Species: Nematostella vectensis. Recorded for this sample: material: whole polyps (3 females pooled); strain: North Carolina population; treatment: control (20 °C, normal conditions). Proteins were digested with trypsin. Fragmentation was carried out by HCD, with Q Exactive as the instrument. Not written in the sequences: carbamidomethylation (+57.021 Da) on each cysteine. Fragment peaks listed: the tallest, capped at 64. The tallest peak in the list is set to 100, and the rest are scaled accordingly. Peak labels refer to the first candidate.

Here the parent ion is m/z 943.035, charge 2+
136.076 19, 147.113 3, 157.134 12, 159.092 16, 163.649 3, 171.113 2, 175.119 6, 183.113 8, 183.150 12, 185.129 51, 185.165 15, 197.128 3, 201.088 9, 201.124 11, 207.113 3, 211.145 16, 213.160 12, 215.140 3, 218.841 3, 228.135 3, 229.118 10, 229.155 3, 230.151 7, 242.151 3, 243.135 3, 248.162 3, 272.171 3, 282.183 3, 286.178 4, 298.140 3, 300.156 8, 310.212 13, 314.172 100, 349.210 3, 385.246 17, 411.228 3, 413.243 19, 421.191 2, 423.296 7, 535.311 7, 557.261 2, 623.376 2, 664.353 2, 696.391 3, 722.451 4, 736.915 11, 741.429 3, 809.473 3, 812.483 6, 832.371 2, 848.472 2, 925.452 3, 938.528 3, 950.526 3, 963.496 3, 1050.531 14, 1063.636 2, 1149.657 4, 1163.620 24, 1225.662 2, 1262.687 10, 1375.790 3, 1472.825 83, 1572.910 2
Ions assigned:
- b3, 314.172
- y14, 1472.825
- b2, 185.129
- y11, 1163.620
- b4, 413.243
- a4, 385.246
- internal PL, 211.145
- internal LV-CO, 185.165
- y10, 1050.531
- internal VPL, 310.212
- internal LV, 213.160
- a2, 157.134
- internal PL-CO, 183.150
- y14(2+), 736.915
- internal IS, 201.124
- y12, 1262.687
- internal EV, 229.118
- internal AE, 201.088
- internal IS-H2O, 183.113
- internal AEV, 300.156
- internal PLVI, 423.296
- y2-H2O, 230.151
- y5, 535.311
- a3, 286.178
- b7, 722.451
- y9, 963.496
- y3, 349.210
- internal IE-CO, 215.140
- internal VP, 197.128
- y2, 248.162
- y13, 1375.790
- internal IE, 243.135
- b6, 623.376
- y6, 664.353
- y8, 848.472
Top hit: IAEVPLVISDAIESVTKT (confidence 99%)
Chemical formula: C84H145N19O29
Matched intensity: 81%
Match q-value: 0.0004
Organism: Nematostella vectensis
Measured neutral mass: 1884.055 Da